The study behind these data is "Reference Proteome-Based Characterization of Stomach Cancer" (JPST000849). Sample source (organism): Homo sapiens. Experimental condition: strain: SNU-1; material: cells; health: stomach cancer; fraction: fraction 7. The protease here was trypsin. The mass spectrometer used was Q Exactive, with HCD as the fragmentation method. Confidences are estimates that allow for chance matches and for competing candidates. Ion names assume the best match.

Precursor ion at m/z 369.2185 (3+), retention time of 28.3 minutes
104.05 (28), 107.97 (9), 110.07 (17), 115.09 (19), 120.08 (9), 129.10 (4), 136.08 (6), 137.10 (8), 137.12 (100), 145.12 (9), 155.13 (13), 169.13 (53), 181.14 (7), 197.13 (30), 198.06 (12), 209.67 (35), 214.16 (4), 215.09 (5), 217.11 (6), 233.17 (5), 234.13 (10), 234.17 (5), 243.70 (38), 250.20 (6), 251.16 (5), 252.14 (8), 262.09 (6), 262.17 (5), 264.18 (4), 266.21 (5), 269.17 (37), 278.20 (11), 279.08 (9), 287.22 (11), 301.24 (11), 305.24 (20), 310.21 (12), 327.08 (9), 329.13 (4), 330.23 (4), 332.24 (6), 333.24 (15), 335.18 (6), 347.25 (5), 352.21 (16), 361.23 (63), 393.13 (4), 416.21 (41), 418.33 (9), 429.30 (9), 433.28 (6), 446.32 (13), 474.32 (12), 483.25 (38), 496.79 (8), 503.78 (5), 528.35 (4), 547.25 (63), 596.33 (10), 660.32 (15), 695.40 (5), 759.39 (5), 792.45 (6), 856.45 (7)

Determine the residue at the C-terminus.
It is lysine (K).

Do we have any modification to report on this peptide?
Yep: a heavy SILAC label on K2, oxidation on M7 and a heavy SILAC label on K9.

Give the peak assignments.
155.13  y1
269.17  y2
416.21  y3
547.25  y4
759.39  y6
856.45  y7
496.79  y8++
250.20  b2
347.25  b3
446.32  b4
137.12  y1-H2O
251.16  y2-H2O
252.14  y2-NH3
352.21  y3-CH4SO
483.25  y4-CH4SO
596.33  y5-CH4SO
695.40  y6-CH4SO
792.45  y7-CH4SO
233.17  b2-NH3
330.23  b3-NH3
429.30  b4-NH3
418.33  a4
310.21  int. PVL
333.24  int. K[+8.0142]PV
393.13  int. MM[+15.9949]N
104.05  imm(M)

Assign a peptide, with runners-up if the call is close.
IK[+8.0142]PVLMM[+15.9949]NK[+8.0142], 0.95